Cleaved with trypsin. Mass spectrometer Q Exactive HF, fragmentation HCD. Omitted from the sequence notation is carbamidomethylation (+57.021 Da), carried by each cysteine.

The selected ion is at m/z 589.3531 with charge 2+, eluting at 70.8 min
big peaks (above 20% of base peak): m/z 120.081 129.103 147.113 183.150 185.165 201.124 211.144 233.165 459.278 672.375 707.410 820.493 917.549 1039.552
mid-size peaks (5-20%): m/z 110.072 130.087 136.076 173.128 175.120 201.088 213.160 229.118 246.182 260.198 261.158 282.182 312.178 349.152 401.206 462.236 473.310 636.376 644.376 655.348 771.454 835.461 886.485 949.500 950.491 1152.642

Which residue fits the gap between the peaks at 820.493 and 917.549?
A gap of 97.056 fits proline (P), residue mass 97.053.

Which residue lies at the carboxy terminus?
Lysine (K).

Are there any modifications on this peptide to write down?
None to report.

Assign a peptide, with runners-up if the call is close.
LFPIAYNLVK
Confidence: 0.99

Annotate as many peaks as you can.
mz,ion
120.081,immonium F
129.103,y1-H2O
130.087,y1-NH3
136.076,immonium Y
147.113,y1
183.150,PI-CO internal
185.165,LV-CO internal
211.144,PI internal
213.160,LV internal
233.165,a2
246.182,y2
261.158,b2
282.182,PIA internal
349.152,AYN internal
459.278,y8²⁺
462.236,IAYN internal
473.310,y4
636.376,y5
672.375,PIAYNL internal
707.410,y6
820.493,y7
917.549,y8

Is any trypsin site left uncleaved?
No missed sites.